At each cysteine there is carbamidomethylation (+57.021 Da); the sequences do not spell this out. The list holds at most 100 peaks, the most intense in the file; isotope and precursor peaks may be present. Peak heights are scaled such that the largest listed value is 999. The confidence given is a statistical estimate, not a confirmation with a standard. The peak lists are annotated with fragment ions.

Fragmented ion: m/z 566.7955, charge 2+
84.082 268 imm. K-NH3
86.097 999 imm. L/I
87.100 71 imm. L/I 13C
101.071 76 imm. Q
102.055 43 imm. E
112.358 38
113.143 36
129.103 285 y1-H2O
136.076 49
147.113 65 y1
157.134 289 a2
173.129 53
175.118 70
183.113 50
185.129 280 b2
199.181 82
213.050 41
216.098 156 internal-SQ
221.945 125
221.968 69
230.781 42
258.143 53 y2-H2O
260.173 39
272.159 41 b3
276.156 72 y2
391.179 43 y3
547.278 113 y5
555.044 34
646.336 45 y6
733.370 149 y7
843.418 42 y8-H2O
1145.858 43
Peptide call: LASQSVGVDEK - 99%
Modified residues: none | Formula: C47H81N13O19 | Mass error: -0.6 ppm | Share of listed intensity explained: 80% | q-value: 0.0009 | Protein match: Thioredoxin-like fold domain-containing protein (SMACR_05813, A0A8S8ZGF2) | Location: 135-145 | Species: Sordaria macrospora | Measured neutral mass: 1131.576 Da | Residues the ladder does not order: L1-A2, G7-V8

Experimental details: The specimen is from Sordaria macrospora. Conditions of this sample: material: mycelium, biotin affinity-enriched proteins; medium: Biomalt maize medium. The digest was prepared with trypsin. Instrument of acquisition: Q Exactive HF. Peaks come from MaxQuant's processed lists, in which most multiply charged fragments are given as 1+.